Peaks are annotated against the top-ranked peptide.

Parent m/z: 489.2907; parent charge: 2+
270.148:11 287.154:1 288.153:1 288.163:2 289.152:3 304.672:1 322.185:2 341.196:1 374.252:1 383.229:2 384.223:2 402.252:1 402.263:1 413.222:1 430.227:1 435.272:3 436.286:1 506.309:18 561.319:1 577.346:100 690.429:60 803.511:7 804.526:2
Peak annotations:
- y5, 577.346
- y6, 690.429
- y4, 506.309
- b3-H2O, 270.148
- y7, 803.511
- y3, 435.272
- y2, 322.185
- b4-H2O, 383.229
- y7++, 402.263
- b3, 288.153
Sequence: SSLIAALFR (uncertain); SSIIAALFR (outside chance)
Measured neutral mass: 976.567 Da

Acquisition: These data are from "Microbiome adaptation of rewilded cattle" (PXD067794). The specimen is from Bos taurus. Digestion protease: trypsin. Spectra were acquired on timsTOF Pro.